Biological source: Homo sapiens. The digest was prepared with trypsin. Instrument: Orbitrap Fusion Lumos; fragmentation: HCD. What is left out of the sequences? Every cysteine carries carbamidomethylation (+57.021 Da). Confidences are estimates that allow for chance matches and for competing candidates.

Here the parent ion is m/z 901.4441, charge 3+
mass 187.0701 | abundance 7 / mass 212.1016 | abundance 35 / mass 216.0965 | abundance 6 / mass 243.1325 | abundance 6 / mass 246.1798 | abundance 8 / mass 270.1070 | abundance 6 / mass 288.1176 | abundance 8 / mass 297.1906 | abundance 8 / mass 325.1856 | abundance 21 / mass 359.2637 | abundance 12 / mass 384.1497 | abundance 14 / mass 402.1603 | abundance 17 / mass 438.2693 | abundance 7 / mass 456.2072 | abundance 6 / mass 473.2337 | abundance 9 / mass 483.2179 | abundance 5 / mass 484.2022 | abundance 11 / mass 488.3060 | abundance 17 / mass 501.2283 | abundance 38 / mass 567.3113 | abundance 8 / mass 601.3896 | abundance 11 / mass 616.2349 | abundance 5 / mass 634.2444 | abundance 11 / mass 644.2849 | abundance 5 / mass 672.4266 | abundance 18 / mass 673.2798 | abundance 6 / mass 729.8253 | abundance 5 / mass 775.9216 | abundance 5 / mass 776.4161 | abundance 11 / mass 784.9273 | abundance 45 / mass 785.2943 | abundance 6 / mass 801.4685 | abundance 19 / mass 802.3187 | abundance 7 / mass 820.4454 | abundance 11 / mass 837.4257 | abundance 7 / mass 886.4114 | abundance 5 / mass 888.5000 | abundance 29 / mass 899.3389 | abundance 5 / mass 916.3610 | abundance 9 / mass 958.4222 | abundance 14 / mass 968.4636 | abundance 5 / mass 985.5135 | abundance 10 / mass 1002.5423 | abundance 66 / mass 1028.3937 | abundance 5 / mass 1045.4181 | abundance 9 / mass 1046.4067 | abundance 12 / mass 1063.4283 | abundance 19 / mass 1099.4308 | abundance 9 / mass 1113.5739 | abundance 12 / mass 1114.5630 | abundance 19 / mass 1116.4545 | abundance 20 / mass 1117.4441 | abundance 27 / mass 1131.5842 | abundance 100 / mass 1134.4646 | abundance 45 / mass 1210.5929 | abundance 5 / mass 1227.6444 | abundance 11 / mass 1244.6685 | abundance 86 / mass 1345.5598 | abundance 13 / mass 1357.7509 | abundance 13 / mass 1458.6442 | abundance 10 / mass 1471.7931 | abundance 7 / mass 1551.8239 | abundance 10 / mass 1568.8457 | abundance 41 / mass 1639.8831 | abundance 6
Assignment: DATNVGDEGGFAPNILENSEALELVK (near certain, 99%)
Calculated mass: 2701.3083 Da | Matched intensity: 91% | Cleavages seen: 21 of 25 | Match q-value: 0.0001 | Source protein: Gamma-enolase (ENO2, P09104) | Location: 203-228 | Species: Homo sapiens | Measured neutral mass: 2701.310 Da
Peak labels: 1131.5842: y10, 1244.6685: y11, 1002.5423: y9, 1134.4646: b12, 784.9273: y14++, 1568.8457: y14, 501.2283: b5, 212.1016: internal PN, 888.5000: y8, 1117.4441: b12-NH3, 325.1856: internal PNI, 1116.4545: b12-H2O, 1063.4283: b11, 801.4685: y7, 1114.5630: y10-NH3, 672.4266: y6, 402.1603: b4, 488.3060: y4, 384.1497: b4-H2O, 1357.7509: y12, 1345.5598: b14, 359.2637: y3, 1113.5739: y10-H2O, 1046.4067: b11-NH3, 776.4161: y14-NH3++, 820.4454: y15++, 1227.6444: y11-NH3, 601.3896: y5, 484.2022: b5-NH3, 1458.6442: b15, 985.5135: y9-NH3, 1551.8239: y14-NH3, 473.2337: a5, 1045.4181: b11-H2O, 916.3610: b10, 246.1798: y2, 567.3113: internal PNILE, 288.1176: b3, 1471.7931: y13, 187.0701: b2, 802.3187: b8, 438.2693: internal PNIL, 243.1325: internal LE, 785.2943: b8-NH3, 673.2798: b7, 1639.8831: y15, 270.1070: b3-H2O, 216.0965: internal TN, 899.3389: b10-NH3, 483.2179: b5-H2O, 775.9216: y14-H2O++